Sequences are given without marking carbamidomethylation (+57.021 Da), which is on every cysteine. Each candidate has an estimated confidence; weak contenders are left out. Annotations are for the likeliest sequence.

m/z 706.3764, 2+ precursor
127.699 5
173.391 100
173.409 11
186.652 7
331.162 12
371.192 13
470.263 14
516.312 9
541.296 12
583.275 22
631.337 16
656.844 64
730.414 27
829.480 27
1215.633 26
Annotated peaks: y4 516.312, y5 631.337, y6 730.414, y7 829.480, y11 1215.633, y12^2 656.844, b6 583.275, internal GDVV 371.192
Leading candidate: VPDGDVVVN[Deamidated]DLIR
ID confidence: 98%
Not ruled out: none
Molecular formula: C61H102N16O22; Calculated mass: 1410.7355 Da; Precursor error: +2.0 ppm; Bond coverage: 6 of 12; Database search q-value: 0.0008; Source protein: Glutamate--tRNA ligase (gltX, A0A0D8FW12); Residues: 142-154; Species: Ferrimicrobium acidiphilum; Measured neutral mass: 1410.738 Da; Order not fixed by the main ion series: D3-V6, D10-R13

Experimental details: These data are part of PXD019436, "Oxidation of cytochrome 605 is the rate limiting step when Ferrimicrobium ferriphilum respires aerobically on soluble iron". Taxon: Ferrimicrobium acidiphilum DSM 19497. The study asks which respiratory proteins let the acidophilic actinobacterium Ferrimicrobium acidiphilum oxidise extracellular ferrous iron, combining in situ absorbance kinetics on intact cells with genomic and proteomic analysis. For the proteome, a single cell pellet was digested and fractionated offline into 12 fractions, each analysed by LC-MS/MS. Recorded for this sample: run type: fraction series; strain: DSM 19497; material: cells; fraction: basic reverse phase fraction 05. Enzyme: trypsin. MS/MS on Orbitrap Fusion, fragmentation by HCD.